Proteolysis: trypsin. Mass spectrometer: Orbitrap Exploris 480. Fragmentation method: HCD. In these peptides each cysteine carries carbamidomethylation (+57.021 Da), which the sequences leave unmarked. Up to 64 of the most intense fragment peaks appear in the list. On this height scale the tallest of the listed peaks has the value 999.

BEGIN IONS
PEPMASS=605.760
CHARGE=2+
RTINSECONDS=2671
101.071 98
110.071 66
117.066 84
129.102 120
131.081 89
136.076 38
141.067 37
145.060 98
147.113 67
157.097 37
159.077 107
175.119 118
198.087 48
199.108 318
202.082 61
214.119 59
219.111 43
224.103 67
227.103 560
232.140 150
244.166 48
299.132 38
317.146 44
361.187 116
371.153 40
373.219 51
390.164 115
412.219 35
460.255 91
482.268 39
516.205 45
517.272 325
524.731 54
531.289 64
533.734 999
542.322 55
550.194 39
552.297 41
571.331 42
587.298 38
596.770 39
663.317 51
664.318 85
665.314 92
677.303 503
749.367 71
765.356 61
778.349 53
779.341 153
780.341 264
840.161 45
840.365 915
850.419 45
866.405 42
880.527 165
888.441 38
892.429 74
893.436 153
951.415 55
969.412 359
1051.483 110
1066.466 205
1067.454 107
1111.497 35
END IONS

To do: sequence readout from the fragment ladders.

The precursor at m/z 605.760, charge 2+, has a neutral mass of 1209.505 Da.

Reading from the C-terminal end, the y series starts at water plus a proton (19.018):
y1 175.119: +156.101 = R
y2 232.140: +57.021 = G
y3 361.187: +129.047 = E
y4 460.255: +99.068 = V
y5 517.272: +57.017 = G
y6 677.303: +160.031 = C(+57.02)
y7 840.365: +163.062 = Y
y8 969.412: +129.047 = E
y9 1066.466: +97.054 = P
Mass difference, last y ion to MH+: 144.05 = a mass that would fit G + S

Beginning at a proton (1.007), read the b ions from the N-terminus:
b2 145.060: +144.053 = a mass that would fit G + S
b4 371.153: +226.093 = a mass that would fit E + P

Partial sequence: [gap 144.053]PEYCGVEGR.

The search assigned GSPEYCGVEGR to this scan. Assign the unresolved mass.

The gap of 144.053 is GS, calculated 144.053.
The whole peptide comes to 1209.508 Da, against 1209.505 measured.

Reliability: high
Assigned peaks: [(117.066, "a(2)"), (129.102, "internal GV-CO"), (136.076, "immonium Y"), (145.060, "b(2)"), (157.097, "internal GV"), (175.119, "y(1)"), (199.108, "internal PE-CO"), (214.119, "a(3)"), (224.103, "b(3)-H2O"), (227.103, "internal PE"), (232.140, "y(2)"), (361.187, "y(3)"), (371.153, "b(4)"), (390.164, "internal PEY"), (460.255, "y(4)"), (516.205, "b(5)-H2O"), (517.272, "y(5)"), (524.731, "y(9)-H2O²⁺"), (533.734, "y(9)²⁺"), (550.194, "internal PEYC"), (677.303, "y(6)"), (840.365, "y(7)"), (969.412, "y(8)"), (1066.466, "y(9)")]